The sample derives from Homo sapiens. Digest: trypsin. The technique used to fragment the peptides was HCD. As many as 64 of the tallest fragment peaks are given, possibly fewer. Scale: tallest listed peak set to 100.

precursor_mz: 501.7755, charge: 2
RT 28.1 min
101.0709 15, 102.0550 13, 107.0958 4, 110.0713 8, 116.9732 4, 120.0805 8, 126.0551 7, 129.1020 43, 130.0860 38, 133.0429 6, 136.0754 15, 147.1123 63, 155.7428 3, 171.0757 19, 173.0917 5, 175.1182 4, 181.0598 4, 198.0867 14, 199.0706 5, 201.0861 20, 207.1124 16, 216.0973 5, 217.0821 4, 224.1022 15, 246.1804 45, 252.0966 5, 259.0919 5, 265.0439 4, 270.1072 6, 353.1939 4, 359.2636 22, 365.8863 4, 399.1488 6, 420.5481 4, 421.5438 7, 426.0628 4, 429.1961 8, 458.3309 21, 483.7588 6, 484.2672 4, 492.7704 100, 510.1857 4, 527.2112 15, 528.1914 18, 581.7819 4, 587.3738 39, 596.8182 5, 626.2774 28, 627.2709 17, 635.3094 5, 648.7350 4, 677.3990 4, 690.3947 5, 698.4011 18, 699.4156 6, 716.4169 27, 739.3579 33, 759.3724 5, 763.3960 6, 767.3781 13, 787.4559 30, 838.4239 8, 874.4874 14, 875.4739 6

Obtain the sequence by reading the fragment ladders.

A precursor at m/z 501.7755 with charge 2+ means a neutral mass of 1001.536 Da.

The y ladder begins at 19.018 (water plus a proton) and is read from the C-terminus:
y1 147.1123: +128.0945 = K
y2 246.1804: +99.0681 = V
y3 359.2636: +113.0832 = L/I
y4 458.3309: +99.0673 = V
y5 587.3738: +129.0429 = E
y6 716.4169: +129.0431 = E
y7 787.4559: +71.0390 = A
y8 874.4874: +87.0315 = S
Spacing between the final y ion and MH+: 128.06 = Q

QSAEEVIVK, calculated mass 1001.539 Da, is the peptide that was matched. Telling L from I takes more than these masses.

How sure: firm
Fragment annotation: 147.1123 (y1 +K); 246.1804 (y2 +V); 359.2636 (y3 +I); 458.3309 (y4 +V); 587.3738 (y5 +E); 716.4169 (y6 +E); 787.4559 (y7 +A); 874.4874 (y8 +S); 216.0973 (b2 +QS); 129.1020 (y1-H2O); 130.0860 (y1-NH3); 698.4011 (y6-H2O); 198.0867 (b2-H2O); 199.0706 (b2-NH3); 270.1072 (b3-NH3); 399.1488 (b4-NH3); 527.2112 (b5-H2O); 528.1914 (b5-NH3); 626.2774 (b6-H2O); 739.3579 (b7-H2O); 838.4239 (b8-H2O); 101.0709 (a1); 492.7704 (parent-H2O^2); 173.0917 (internal AE-CO); 201.0861 (internal AE); 259.0919 (internal EE); 429.1961 (internal AEEV); 102.0550 (imm E)